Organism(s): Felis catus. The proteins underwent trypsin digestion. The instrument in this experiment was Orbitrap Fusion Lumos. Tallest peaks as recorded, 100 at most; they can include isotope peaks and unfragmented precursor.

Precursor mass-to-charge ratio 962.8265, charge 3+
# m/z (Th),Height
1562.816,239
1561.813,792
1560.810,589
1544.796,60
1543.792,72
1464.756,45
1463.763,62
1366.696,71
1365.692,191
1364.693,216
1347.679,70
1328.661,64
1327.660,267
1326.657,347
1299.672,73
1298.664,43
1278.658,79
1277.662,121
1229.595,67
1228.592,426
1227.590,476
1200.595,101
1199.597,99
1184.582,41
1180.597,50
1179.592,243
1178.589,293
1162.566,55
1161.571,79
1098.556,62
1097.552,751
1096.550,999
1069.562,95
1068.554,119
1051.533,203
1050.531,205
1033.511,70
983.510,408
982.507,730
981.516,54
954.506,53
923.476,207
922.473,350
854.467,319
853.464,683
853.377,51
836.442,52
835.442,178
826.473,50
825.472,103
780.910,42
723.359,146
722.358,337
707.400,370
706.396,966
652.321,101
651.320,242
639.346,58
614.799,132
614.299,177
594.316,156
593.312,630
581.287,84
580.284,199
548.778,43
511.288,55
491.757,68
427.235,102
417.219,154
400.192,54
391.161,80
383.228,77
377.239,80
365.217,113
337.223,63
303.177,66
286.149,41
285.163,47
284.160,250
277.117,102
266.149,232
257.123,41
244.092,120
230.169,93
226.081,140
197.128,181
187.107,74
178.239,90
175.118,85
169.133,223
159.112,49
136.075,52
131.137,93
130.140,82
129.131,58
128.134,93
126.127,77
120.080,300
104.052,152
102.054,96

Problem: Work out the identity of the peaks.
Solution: b7 (1096.550); b4 (706.396); y14 M+1 (1561.813); b7 M+1 (1097.552); b6 (982.507); b5 (853.464); b3 (593.312); y14 (1560.810); b8 (1227.590); b8 M+1 (1228.592); b6 M+1 (983.510); b4 M+1 (707.400); y8 (922.473); b9 (1326.657); y6 (722.358); b5 M+1 (854.467); F immonium (120.080); y10 (1178.589); b9 M+1 (1327.660); internal PVS (284.160); y10 M+1 (1179.592); y5 (651.320); y14 M+2 (1562.816); internal PVS-H2O (266.149); internal VP-CO (169.133); y12 (1364.693); y8 M+1 (923.476); y9 (1050.531); y9 M+1 (1051.533); y4 (580.284); y12 M+1 (1365.692); internal VP (197.128); y7 (835.442); b3 M+1 (594.316); y3 (417.219); M immonium (104.052); y6 M+1 (723.359); internal EN-H2O (226.081); y11 (1277.662); internal EN (244.092); a7 (1068.554); a5 (825.472); internal MVPV (427.235); internal FE (277.117); y5 M+1 (652.321); a8 M+1 (1200.595); a8 (1199.597); E immonium (102.054); a7 M+1 (1069.562); reporter ion (128.134); intact tag (230.169); reporter ion (131.137); y1 (175.118); y4 M+1 (581.287); reporter ion (130.140); internal FEN (391.161); b1 (377.239); y11 M+1 (1278.658); y10-NH3 (1161.571); reporter ion (126.127); internal VPVS (383.228); internal VS (187.107); y14-NH3 (1543.792); y12 M+2 (1366.696); y9-NH3 (1033.511); b8 M+2 (1229.595); y2 (303.177); b9 M+2 (1328.661); b7 M+2 (1098.556); y13 (1463.763); y14-NH3 M+1 (1544.796); reporter ion (129.131); internal PVSVQQ (639.346); internal PVSVQ (511.288); y10-NH3 M+1 (1162.566); y3-NH3 (400.192); a6 (954.506); y7 M+1 (836.442); Y immonium (136.075); a5 M+1 (826.473); y10 M+2 (1180.597); internal VS-CO (159.112); internal PVS M+1 (285.163); y13 M+1 (1464.756); a9 (1298.664); y14^2+ (780.910); y2-NH3 (286.149); internal QQ (257.123)

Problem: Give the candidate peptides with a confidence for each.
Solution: (tmt)-FTDLFENMVPVSVQQSLAAYNQR
Chance of being right: 99%
Also possible: none